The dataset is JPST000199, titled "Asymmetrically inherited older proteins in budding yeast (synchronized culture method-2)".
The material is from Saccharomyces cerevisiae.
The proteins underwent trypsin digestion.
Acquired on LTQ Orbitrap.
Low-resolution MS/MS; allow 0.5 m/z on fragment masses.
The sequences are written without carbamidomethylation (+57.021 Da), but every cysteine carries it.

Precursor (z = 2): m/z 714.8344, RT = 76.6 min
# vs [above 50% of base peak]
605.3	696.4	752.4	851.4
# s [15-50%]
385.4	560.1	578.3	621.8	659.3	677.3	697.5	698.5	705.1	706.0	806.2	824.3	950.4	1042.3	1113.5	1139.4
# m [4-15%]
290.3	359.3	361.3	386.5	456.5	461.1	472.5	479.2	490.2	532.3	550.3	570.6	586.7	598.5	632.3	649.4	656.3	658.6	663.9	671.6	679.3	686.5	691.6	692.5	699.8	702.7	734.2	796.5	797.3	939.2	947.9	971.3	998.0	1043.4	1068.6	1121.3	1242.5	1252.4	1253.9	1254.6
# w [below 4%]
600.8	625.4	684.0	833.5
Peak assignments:
290.3: y2
490.2: y4
605.3: y5
752.4: y6
851.4: y7
950.4: y8
1113.5: y9
1242.5: y10
621.8: y10(2+)
671.6: y11(2+)
479.2: b4
578.3: b5
677.3: b6
824.3: b7
1068.6: b9
1139.4: b10
1254.6: b11
734.2: y6-H2O
833.5: y7-H2O
461.1: b4-H2O
560.1: b5-H2O
659.3: b6-H2O
550.3: a5
796.5: a7
706.0: precursor-H2O(2+)
Putative IDs: {"SVEYVVFDEADR": "99%"}
Chemical formula: C63H93N15O23
Monoisotopic mass: 1427.6569 Da
Precursor error: -1.8 ppm
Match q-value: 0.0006
Protein's organism: Saccharomyces cerevisiae
Precursor neutral mass: 1427.654 Da
Order not shown by the fragments: none